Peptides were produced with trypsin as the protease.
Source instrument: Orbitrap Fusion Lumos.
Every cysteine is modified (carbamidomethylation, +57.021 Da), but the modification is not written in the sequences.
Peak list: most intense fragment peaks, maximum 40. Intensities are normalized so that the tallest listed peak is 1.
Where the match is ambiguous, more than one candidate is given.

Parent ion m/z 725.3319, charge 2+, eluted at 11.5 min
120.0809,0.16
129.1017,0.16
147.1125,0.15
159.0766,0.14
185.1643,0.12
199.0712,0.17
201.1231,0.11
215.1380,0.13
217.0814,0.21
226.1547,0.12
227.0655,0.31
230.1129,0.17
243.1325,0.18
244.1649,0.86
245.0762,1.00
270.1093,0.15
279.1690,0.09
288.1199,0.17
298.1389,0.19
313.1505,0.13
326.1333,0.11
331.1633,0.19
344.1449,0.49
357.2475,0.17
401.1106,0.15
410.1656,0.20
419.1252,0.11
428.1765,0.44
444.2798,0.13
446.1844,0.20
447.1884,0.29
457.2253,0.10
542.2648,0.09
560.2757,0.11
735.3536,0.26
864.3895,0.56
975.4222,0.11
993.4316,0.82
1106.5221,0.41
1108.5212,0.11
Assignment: EDVLEECMSLPK (almost certain)
Intensity explained: 68%
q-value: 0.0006
Residues whose order the peaks leave open: E1-D2, C7-M8
Peak identities: 129.1017 -> y1-H2O | 147.1125 -> y1 | 201.1231 -> internal SL | 215.1380 -> internal LE-CO | 217.0814 -> a2 | 226.1547 -> y2-H2O | 227.0655 -> b2-H2O | 243.1325 -> internal LE | 244.1649 -> y2 | 245.0762 -> b2 | 326.1333 -> b3-H2O | 344.1449 -> b3 | 357.2475 -> y3 | 401.1106 -> internal EEC-H2O | 419.1252 -> internal EEC | 444.2798 -> y4 | 457.2253 -> b4 | 735.3536 -> y6 | 864.3895 -> y7 | 975.4222 -> y8-H2O | 993.4316 -> y8 | 1106.5221 -> y9